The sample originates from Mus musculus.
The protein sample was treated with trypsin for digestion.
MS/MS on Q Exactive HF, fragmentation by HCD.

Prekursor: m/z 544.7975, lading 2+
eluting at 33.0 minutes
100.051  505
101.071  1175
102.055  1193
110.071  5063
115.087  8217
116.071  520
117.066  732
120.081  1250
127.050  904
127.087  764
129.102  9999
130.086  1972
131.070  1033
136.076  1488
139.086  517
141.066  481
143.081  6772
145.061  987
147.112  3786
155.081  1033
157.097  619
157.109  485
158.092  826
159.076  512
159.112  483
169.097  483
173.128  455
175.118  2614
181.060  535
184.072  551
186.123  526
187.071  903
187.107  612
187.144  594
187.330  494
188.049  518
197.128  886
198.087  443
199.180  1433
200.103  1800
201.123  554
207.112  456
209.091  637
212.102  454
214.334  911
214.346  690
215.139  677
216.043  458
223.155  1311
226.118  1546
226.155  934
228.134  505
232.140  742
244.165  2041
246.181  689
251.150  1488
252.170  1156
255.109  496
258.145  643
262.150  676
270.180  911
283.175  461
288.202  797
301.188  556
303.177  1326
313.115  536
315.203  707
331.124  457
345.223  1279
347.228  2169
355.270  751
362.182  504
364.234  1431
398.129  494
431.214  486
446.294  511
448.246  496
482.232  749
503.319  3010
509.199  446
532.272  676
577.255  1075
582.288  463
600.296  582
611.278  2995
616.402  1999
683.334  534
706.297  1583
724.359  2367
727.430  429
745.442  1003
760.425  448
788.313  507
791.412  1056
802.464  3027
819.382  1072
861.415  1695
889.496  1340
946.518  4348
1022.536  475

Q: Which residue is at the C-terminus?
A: K (lysine).

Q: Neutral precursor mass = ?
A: (m/z − 1.00728) × 2 = 1087.580 Da.

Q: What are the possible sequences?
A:
* AAGSGELGVTVK (confidence 0.99)

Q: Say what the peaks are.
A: 147.11 = y1 +K; 246.18 = y2 +V; 347.23 = y3 +T; 446.29 = y4 +V; 503.32 = y5 +G; 616.40 = y6 +L; 745.44 = y7 +E; 802.46 = y8 +G; 889.50 = y9 +S; 946.52 = y10 +G; 143.08 = b2 +AA; 200.10 = b3 +G; 129.10 = y1-H2O; 130.09 = y1-NH3; 727.43 = y7-H2O; 724.36 = b9-H2O; 115.09 = a2; 258.15 = int GVT; 270.18 = int LGV; 331.12 = int GSGE; 102.06 = imm(E)

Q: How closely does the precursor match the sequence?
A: Since the calculated m/z is 544.8009, the error works out to -6.3 ppm.